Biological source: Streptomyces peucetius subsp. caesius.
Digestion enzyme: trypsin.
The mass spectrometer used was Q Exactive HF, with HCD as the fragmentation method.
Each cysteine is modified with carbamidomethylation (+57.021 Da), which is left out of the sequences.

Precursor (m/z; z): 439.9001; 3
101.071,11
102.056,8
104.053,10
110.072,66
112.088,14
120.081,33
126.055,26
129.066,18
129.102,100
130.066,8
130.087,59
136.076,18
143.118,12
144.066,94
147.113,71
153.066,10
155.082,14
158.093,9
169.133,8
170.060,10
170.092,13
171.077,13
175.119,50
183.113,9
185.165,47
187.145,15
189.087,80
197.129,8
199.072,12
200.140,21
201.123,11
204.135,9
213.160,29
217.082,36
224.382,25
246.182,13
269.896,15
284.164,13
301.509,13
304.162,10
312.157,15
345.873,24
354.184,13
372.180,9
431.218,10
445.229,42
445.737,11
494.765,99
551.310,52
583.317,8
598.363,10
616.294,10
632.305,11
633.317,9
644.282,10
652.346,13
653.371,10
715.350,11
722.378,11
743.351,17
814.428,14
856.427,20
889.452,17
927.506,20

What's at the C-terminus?
That is lysine (K).

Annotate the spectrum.
147.11	y1
246.18	y2
632.31	y5
889.45	y7
445.23	y7++
494.77	y8++
551.31	y9++
217.08	b2
129.10	y1-H2O
130.09	y1-NH3
199.07	b2-H2O
312.16	b3-H2O
189.09	a2
102.06	imm(E)
112.09	imm(R-NH3)

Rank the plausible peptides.
DTLVTRPECVK (0.99)

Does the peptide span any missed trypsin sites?
None were missed.